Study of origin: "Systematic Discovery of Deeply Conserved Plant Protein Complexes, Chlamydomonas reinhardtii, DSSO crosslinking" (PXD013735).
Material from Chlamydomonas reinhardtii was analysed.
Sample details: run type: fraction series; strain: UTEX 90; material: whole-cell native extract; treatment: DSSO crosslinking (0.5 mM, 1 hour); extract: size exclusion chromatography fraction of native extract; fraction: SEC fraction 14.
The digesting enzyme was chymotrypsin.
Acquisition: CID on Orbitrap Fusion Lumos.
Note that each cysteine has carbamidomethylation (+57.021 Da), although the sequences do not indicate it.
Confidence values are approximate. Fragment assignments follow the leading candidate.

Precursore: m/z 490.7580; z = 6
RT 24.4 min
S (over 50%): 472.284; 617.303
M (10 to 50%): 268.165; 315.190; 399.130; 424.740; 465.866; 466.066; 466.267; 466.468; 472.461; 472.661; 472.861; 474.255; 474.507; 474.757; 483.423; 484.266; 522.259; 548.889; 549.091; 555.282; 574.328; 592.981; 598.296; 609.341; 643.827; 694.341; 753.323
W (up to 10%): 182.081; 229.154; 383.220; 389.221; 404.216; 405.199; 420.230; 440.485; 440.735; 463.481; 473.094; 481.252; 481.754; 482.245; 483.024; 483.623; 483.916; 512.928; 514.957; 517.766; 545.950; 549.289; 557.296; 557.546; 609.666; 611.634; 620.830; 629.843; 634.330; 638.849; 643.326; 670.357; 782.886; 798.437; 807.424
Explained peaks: 315.190: y9^3+, 383.220: y11^3+, 472.284: y9^2+, 522.259: b14^3+, 555.282: b15^3+, 574.328: y11^2+, 598.296: b16^3+, 617.303: b17^3+, 629.843: y12-H2O^2+, 638.849: y12^2+, 782.886: b14^2+
Suggested sequence: AQVHNECKRGDIVGVEGFPGKSKKGEL - 0.55